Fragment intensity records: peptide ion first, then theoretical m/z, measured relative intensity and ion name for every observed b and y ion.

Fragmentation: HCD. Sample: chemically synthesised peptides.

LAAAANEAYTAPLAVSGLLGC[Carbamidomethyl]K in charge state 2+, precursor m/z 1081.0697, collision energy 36
mz:147.113 int:10 "y1"; mz:185.128 int:63 "b2"; mz:256.166 int:75 "b3"; mz:307.143 int:30 "y2"; mz:327.203 int:37 "b4"; mz:364.165 int:67 "y3"; mz:398.240 int:14 "b5"; mz:477.249 int:60 "y4";
mz:512.283 int:4 "b6"; mz:590.333 int:23 "y5"; mz:641.325 int:13 "b7"; mz:647.354 int:55 "y6"; mz:712.362 int:4 "b8"; mz:734.387 int:100 "y7"; mz:833.455 int:33 "y8"; mz:904.492 int:29 "y9";
mz:1017.576 int:4 "y10"; mz:1114.629 int:85 "y11"; mz:1185.666 int:28 "y12"; mz:1286.714 int:21 "y13"; mz:1449.777 int:13 "y14"; mz:1520.814 int:9 "y15"; mz:1649.857 int:2 "y16"

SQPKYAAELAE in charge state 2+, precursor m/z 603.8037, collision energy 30
mz:148.060 int:71 "y1"; mz:216.098 int:97 "b2"; mz:219.098 int:100 "y2"; mz:313.151 int:2 "b3"; mz:332.182 int:8 "y3"; mz:373.695 int:2 "b7^2+"; mz:438.217 int:23 "b8^2+"; mz:494.759 int:11 "b9^2+";
mz:496.258 int:9 "y9^2+"; mz:530.277 int:2 "b10^2+"; mz:675.346 int:7 "b6"; mz:746.383 int:9 "b7"; mz:766.362 int:2 "y7"; mz:875.426 int:87 "b8"; mz:988.510 int:26 "b9"; mz:991.509 int:51 "y9";
mz:1059.547 int:7 "b10"

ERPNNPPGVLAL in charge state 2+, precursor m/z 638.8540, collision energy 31
mz:132.102 int:31 "y1"; mz:203.139 int:50 "y2"; mz:286.151 int:13 "b2"; mz:316.223 int:8 "y3"; mz:354.675 int:9 "b6^2+"; mz:403.201 int:3 "b7^2+"; mz:431.712 int:22 "b8^2+"; mz:481.246 int:86 "b9^2+";
mz:497.247 int:4 "b4"; mz:537.788 int:46 "b10^2+"; mz:569.366 int:5 "y6"; mz:573.307 int:28 "b11^2+"; mz:574.333 int:3 "y11^2+"; mz:611.290 int:54 "b5"; mz:666.419 int:25 "y7"; mz:708.342 int:5 "b6";
mz:862.417 int:25 "b8"; mz:961.485 int:100 "b9"; mz:991.557 int:5 "y10"; mz:1074.569 int:48 "b10"; mz:1145.606 int:14 "b11"

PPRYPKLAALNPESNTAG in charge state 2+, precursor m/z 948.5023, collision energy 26
mz:351.214 int:11 "b3"; mz:449.199 int:11 "y5"; mz:514.277 int:11 "b4"; mz:554.337 int:5 "b10^2+"; mz:611.359 int:21 "b11^2+"; mz:659.885 int:11 "b12^2+"; mz:675.294 int:89 "y7"; mz:724.406 int:42 "b13^2+";
mz:739.425 int:16 "b6"; mz:767.922 int:32 "b14^2+"; mz:789.337 int:16 "y8"; mz:824.944 int:53 "b15^2+"; mz:852.509 int:16 "b7"; mz:875.468 int:58 "b16^2+"; mz:899.976 int:26 "y17^2+"; mz:910.986 int:89 "b17^2+";
mz:923.546 int:21 "b8"; mz:994.583 int:21 "b9"; mz:1107.667 int:42 "b10"; mz:1221.710 int:100 "b11"; mz:1447.806 int:11 "b13"

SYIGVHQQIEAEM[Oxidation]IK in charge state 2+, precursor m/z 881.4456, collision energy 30
mz:147.113 int:7 "y1"; mz:251.103 int:13 "b2"; mz:260.197 int:6 "y2"; mz:407.232 int:4 "y3"; mz:421.208 int:15 "b4"; mz:607.312 int:7 "y5"; mz:621.811 int:18 "y10^2+"; mz:657.336 int:12 "b6";
mz:699.856 int:13 "y12^2+"; mz:756.398 int:18 "y13^2+"; mz:785.394 int:6 "b7"; mz:849.439 int:100 "y7"; mz:913.453 int:12 "b8"; mz:977.497 int:5 "y8"; mz:1026.537 int:6 "b9"; mz:1105.556 int:15 "y9";
mz:1155.579 int:12 "b10"; mz:1242.615 int:23 "y10"; mz:1355.659 int:11 "b12"

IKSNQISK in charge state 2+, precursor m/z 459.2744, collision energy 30
mz:147.113 int:15 "y1"; mz:234.145 int:13 "y2"; mz:242.186 int:8 "b2"; mz:329.218 int:3 "b3"; mz:347.229 int:5 "y3"; mz:402.732 int:44 "y7^2+"; mz:475.287 int:2 "y4"; mz:571.320 int:5 "b5";
mz:589.330 int:5 "y5"; mz:676.362 int:100 "y6"; mz:684.404 int:2 "b6"; mz:771.436 int:2 "b7"; mz:804.457 int:22 "y7"

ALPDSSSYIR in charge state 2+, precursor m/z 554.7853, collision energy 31
mz:175.119 int:5 "y1"; mz:185.128 int:9 "b2"; mz:451.266 int:2 "y3"; mz:462.725 int:100 "y8^2+"; mz:538.298 int:7 "y4"; mz:625.330 int:11 "y5"; mz:712.362 int:49 "y6"; mz:827.389 int:48 "y7";
mz:924.442 int:56 "y8"

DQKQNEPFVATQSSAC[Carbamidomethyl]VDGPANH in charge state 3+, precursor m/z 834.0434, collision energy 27
mz:156.077 int:79 "y1"; mz:244.093 int:21 "b2"; mz:270.120 int:17 "y2"; mz:420.696 int:12 "b7^2+"; mz:435.182 int:12 "y8^2+"; mz:438.210 int:25 "y4"; mz:494.230 int:25 "b8^2+"; mz:495.231 int:100 "y5";
mz:500.246 int:21 "b4"; mz:543.764 int:29 "b9^2+"; mz:579.283 int:21 "b10^2+"; mz:610.258 int:83 "y6"; mz:614.289 int:17 "b5"; mz:629.807 int:12 "b11^2+"; mz:672.286 int:4 "y13^2+"; mz:693.836 int:8 "b12^2+";
mz:707.804 int:4 "y14^2+"; mz:709.326 int:38 "y7"; mz:737.352 int:17 "b13^2+"; mz:743.332 int:62 "b6"; mz:869.357 int:75 "y8"; mz:879.399 int:21 "y17^2+"; mz:940.394 int:46 "y9"; mz:987.453 int:38 "b8";
mz:1027.426 int:58 "y10"; mz:1086.521 int:38 "b9"; mz:1114.458 int:88 "y11"; mz:1157.559 int:21 "b10"; mz:1173.027 int:17 "b22^2+"; mz:1242.517 int:17 "y12"; mz:1258.606 int:12 "b11"; mz:1343.564 int:12 "y13"

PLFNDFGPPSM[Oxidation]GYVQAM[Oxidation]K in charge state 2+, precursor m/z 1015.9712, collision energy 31
mz:147.113 int:12 "y1"; mz:211.144 int:100 "b2"; mz:294.148 int:35 "y2"; mz:358.213 int:34 "b3"; mz:365.185 int:42 "y3"; mz:472.255 int:37 "b4"; mz:493.244 int:39 "y4"; mz:587.282 int:77 "b5";
mz:592.312 int:24 "y5"; mz:620.789 int:23 "y11^2+"; mz:734.351 int:17 "b6"; mz:755.376 int:3 "y6"; mz:791.372 int:15 "b7"; mz:812.397 int:32 "y7"; mz:888.425 int:4 "b8"; mz:959.432 int:4 "y8";
mz:1046.464 int:3 "y9"; mz:1143.517 int:15 "y10"; mz:1240.570 int:41 "y11"; mz:1276.567 int:10 "b12"; mz:1297.592 int:26 "y12"; mz:1444.660 int:9 "y13"

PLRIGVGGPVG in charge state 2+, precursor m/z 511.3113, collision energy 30
mz:211.144 int:2 "b2"; mz:272.160 int:16 "y3"; mz:329.182 int:3 "y4"; mz:367.245 int:7 "b3"; mz:375.735 int:25 "b8^2+"; mz:386.203 int:2 "y5"; mz:424.261 int:37 "b9^2+"; mz:473.795 int:12 "b10^2+";
mz:480.329 int:3 "b4"; mz:537.351 int:4 "b5"; mz:542.293 int:1 "y7"; mz:636.419 int:12 "b6"; mz:655.377 int:2 "y8"; mz:693.441 int:10 "b7"; mz:750.462 int:100 "b8"; mz:811.478 int:6 "y9";
mz:924.562 int:3 "y10"

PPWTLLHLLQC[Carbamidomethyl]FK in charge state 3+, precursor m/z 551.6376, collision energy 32
mz:147.113 int:18 "y1"; mz:195.113 int:5 "b2"; mz:294.181 int:14 "y2"; mz:381.192 int:6 "b3"; mz:404.723 int:1 "y6^2+"; mz:423.237 int:86 "b7^2+"; mz:454.212 int:35 "y3"; mz:473.252 int:43 "y7^2+";
mz:479.779 int:29 "b8^2+"; mz:482.240 int:8 "b4"; mz:529.794 int:9 "y8^2+"; mz:536.321 int:14 "b9^2+"; mz:582.270 int:38 "y4"; mz:586.336 int:16 "y9^2+"; mz:595.324 int:29 "b5"; mz:600.350 int:24 "b10^2+";
mz:636.860 int:46 "y10^2+"; mz:695.354 int:100 "y5"; mz:708.408 int:93 "b6"; mz:729.900 int:67 "y11^2+"; mz:778.426 int:100 "y12^2+"; mz:808.439 int:90 "y6"; mz:845.467 int:26 "b7"; mz:945.497 int:46 "y7";
mz:958.551 int:4 "b8"; mz:1058.582 int:17 "y8"; mz:1071.635 int:3 "b9"; mz:1171.666 int:8 "y9"; mz:1272.713 int:17 "y10"

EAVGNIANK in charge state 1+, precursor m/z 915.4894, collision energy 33
mz:147.113 int:13 "y1"; mz:201.087 int:36 "b2"; mz:261.156 int:62 "y2"; mz:300.155 int:26 "b3"; mz:332.193 int:100 "y3"; mz:357.177 int:15 "b4"; mz:445.277 int:62 "y4"; mz:471.220 int:84 "b5";
mz:559.320 int:23 "y5"; mz:584.304 int:60 "b6"; mz:616.341 int:82 "y6"; mz:655.341 int:20 "b7"; mz:715.410 int:43 "y7"; mz:769.384 int:6 "b8"; mz:786.447 int:13 "y8"